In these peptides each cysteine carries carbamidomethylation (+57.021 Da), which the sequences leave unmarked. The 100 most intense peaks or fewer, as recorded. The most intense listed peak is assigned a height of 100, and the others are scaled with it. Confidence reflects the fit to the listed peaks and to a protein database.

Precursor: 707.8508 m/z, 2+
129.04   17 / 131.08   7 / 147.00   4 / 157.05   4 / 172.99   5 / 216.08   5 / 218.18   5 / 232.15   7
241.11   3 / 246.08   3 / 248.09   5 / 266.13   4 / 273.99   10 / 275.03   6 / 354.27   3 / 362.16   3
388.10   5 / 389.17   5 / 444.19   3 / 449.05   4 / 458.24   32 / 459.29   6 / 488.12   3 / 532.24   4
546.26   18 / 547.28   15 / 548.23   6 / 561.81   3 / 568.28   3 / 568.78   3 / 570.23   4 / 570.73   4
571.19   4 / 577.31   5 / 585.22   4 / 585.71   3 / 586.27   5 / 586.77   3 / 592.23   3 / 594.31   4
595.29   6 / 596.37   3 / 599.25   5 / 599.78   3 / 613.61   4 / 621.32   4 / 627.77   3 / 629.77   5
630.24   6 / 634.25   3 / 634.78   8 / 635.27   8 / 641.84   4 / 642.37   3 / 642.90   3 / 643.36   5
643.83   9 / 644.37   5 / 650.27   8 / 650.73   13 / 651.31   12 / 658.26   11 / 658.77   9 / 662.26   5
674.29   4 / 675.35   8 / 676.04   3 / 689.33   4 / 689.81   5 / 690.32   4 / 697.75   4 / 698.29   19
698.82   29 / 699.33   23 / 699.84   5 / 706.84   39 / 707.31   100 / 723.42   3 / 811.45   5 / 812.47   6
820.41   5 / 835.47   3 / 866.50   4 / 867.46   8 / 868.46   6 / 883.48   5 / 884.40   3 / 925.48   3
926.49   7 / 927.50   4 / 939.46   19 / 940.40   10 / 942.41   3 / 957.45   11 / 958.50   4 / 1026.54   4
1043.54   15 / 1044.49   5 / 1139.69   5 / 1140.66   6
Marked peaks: 147.00 [y1 +K] | 218.18 [y2 +A] | 458.24 [y4 +PE(+14.02)] | 595.29 [y5 +H] | 723.42 [y6 +K] | 883.48 [y7 +C] | 1043.54 [y8 +C] | 658.26 [y11^2+ +GSK] | 157.05 [b2 +VG] | 532.24 [b5 +SKC] | 820.41 [b7 +CK] | 957.45 [b8 +H] | 354.27 [b4-H2O] | 674.29 [b6-H2O] | 675.35 [b6-NH3] | 939.46 [b8-H2O] | 129.04 [a2] | 216.08 [a3] | 698.82 [p-H2O^2+] | 459.29 [y4 M+1] | 596.37 [y5 M+1] | 884.40 [y7 M+1] | 958.50 [b8 M+1] | 1044.49 [y8 M+1]
Likeliest peptide: VGSKCCKHPE(+14.02)AK (85%) / other (15%)
Theoretical neutral mass: 1413.6857 Da; Intensity explained: 27%

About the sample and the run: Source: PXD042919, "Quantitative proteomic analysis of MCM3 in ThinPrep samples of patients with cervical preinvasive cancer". The sample originates from Homo sapiens. Experimental condition: material: cervical cytology cells (ThinPrep liquid-based sample); method: Orbitrap Fusion, DDA. The protein sample was treated with trypsin for digestion. Fragments were measured at unit resolution, so match them within 0.5 m/z.